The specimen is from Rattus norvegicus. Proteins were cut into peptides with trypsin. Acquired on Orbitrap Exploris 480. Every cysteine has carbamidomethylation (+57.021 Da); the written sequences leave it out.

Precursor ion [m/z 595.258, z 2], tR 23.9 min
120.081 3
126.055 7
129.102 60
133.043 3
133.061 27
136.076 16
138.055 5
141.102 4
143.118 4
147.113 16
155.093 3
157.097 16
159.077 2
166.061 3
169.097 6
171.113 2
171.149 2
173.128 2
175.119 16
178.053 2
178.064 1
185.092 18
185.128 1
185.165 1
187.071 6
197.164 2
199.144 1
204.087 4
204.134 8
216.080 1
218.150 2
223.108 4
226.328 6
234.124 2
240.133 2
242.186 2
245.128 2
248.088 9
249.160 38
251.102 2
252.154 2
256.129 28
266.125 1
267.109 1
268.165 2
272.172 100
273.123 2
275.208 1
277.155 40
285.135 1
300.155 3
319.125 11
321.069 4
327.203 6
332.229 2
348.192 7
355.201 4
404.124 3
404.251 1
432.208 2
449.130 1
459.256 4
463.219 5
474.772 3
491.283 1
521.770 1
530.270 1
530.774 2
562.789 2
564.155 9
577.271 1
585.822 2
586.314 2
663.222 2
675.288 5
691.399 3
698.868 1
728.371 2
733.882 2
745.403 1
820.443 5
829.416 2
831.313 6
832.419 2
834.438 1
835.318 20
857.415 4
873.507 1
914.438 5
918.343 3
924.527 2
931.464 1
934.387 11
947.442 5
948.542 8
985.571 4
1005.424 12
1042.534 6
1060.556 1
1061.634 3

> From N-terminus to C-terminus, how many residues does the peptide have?
It contains 10 residues.

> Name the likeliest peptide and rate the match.
SPAVCCQDPR
Confidence in the match: secure

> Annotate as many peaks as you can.
y1 (175.119), y2 (272.172), y5 (675.288), y6 (835.318), y7 (934.387), y8 (1005.424), b2 (185.092), b3 (256.129), b4 (355.201), b8 (918.343), a2 (157.097), a4 (327.203), internal PAV (268.165), internal CQD (404.124), internal CCQ (449.130), internal CCQD (564.155), immonium C(cam) (133.043)

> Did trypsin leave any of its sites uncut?
Zero missed sites.

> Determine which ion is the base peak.
Ion: y2. m/z: 272.172. Corresponds to the last 2 residues (PR), charge 1+.